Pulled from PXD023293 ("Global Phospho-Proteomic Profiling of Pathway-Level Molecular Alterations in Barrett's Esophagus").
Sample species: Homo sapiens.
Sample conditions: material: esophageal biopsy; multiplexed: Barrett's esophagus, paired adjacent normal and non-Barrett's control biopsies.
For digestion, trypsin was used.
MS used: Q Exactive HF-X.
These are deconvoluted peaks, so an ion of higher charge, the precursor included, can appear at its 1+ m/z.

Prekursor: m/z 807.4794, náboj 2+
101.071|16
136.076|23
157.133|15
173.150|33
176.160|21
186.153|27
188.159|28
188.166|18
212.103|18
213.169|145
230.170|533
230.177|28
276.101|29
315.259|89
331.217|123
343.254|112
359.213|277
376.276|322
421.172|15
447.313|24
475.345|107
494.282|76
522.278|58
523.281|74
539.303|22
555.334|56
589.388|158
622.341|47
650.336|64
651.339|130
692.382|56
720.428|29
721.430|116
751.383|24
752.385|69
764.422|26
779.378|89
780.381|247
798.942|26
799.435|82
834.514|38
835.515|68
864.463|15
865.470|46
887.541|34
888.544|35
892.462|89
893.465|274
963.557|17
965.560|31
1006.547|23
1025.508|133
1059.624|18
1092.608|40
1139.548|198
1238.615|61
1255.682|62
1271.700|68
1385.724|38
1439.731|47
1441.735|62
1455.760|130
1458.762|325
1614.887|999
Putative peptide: [+229.1629]-LPDATPTELAK[+229.1629] 0.90
Elemental formula: C67[13C]8H126N14[15N]2O22; Calculated monoisotopic mass: 1612.9442 Da; Bonds covered: 5 of 10; Observed mass: 1612.944 Da
Interpreted peaks:
101.071|16 <?>
136.076|23 <?>
157.133|15 <?>
173.150|33 <?>
176.160|21 <?>
186.153|27 <?>
188.159|28 <?>
188.166|18 <?>
212.103|18 <?>
213.169|145 <?>
230.170|533 <whole tag>
230.177|28 <?>
276.101|29 <?>
315.259|89 <a1>
331.217|123 <?>
343.254|112 <b1>
359.213|277 <?>
376.276|322 <y1>
421.172|15 <?>
447.313|24 <y2>
475.345|107 <?>
494.282|76 <?>
522.278|58 <?>
523.281|74 <?>
539.303|22 <?>
555.334|56 <b3>
589.388|158 <?>
622.341|47 <?>
650.336|64 <?>
651.339|130 <?>
692.382|56 <?>
720.428|29 <?>
721.430|116 <?>
751.383|24 <?>
752.385|69 <?>
764.422|26 <?>
779.378|89 <?>
780.381|247 <?>
798.942|26 <?>
799.435|82 <?>
834.514|38 <?>
835.515|68 <?>
864.463|15 <?>
865.470|46 <?>
887.541|34 <y6>
888.544|35 <y6 13C>
892.462|89 <?>
893.465|274 <?>
963.557|17 <?>
965.560|31 <?>
1006.547|23 <?>
1025.508|133 <?>
1059.624|18 <y8>
1092.608|40 <?>
1139.548|198 <?>
1238.615|61 <?>
1255.682|62 <?>
1271.700|68 <y10>
1385.724|38 <?>
1439.731|47 <?>
1441.735|62 <?>
1455.760|130 <?>
1458.762|325 <?>
1614.887|999 <?>